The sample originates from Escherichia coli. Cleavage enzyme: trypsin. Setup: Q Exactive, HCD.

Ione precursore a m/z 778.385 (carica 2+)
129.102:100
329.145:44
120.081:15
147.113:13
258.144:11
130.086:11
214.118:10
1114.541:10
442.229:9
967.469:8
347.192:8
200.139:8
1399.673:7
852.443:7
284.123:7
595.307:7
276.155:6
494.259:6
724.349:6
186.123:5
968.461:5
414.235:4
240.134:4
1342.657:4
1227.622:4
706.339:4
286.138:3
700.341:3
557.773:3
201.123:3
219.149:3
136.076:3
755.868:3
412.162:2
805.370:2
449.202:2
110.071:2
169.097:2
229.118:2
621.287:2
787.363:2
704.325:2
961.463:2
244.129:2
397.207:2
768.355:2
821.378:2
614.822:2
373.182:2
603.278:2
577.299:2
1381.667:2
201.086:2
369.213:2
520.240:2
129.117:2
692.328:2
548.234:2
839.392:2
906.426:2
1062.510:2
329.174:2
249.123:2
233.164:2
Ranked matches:
1) (+57.02)-VGDLFDKETFAEK [90%]
Modified residues: carbamidomethylation on the N-terminus | Formula: C70H106N16O24 | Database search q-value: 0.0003 | Protein match: Adenylosuccinate synthetase (purA, P0A7D6) | Residues: 149-161 | Protein's organism: Escherichia coli | Measured neutral mass: 1554.755 Da | Order taken from the database: none
Peak labels:
ion	m/z
a1	129.102
b3	329.145
immonium F	120.081
y1	147.113
y2-H2O	258.144
y1-NH3	130.086
b2	214.118
y9	1114.541
b4	442.229
y8	967.469
y3	347.192
y12	1399.673
y7	852.443
y5	595.307
y2	276.155
y4	494.259
y6	724.349
a2	186.123
a4	414.235
y11	1342.657
y10	1227.622
y6-H2O	706.339
int. GDL	286.138
y12++	700.341
y9++	557.773
int. DL-CO	201.123
int. ETFA	449.202
int. DL	229.118
b6	704.325
b8	961.463
int. DK	244.129
y5-H2O	577.299
y12-H2O	1381.667
int. AE	201.086
int. FDKE	520.240
b9	1062.510
int. TF	249.123